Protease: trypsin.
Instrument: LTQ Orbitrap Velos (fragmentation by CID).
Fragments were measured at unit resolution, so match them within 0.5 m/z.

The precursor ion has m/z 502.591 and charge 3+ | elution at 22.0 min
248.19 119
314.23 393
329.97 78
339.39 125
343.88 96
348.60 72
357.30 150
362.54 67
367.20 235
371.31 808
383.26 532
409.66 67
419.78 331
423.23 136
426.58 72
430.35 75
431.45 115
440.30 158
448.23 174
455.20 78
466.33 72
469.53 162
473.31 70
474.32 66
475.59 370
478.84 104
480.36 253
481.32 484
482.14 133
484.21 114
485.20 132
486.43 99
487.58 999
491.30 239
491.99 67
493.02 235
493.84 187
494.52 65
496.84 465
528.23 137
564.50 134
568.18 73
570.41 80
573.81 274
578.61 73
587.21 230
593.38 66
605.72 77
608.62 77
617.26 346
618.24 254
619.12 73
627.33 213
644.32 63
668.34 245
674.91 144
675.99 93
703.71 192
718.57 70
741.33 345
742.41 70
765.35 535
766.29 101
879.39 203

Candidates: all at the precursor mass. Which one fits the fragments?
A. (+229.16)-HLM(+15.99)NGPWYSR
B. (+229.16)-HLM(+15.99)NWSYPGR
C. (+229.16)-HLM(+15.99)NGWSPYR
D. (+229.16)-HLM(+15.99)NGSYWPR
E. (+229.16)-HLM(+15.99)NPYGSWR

The answer is (+229.16)-HLM(+15.99)NPYGSWR, option E. b and y ions that find a matching peak: 12 for A, 12 for B, 12 for C, 12 for D and 14 for E.

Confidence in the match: 0.98
Peak assignments: {"314.23": "b3^2", "367.20": "b1", "371.31": "b4^2", "383.26": "y6^2", "419.78": "b5^2", "440.30": "y7^2", "448.23": "y3", "480.36": "b2", "496.84": "prec-18^3", "570.41": "y9^2", "627.33": "b3", "668.34": "y5", "741.33": "b4", "742.41": "b4+i", "765.35": "y6", "766.29": "y6+i", "879.39": "y7"}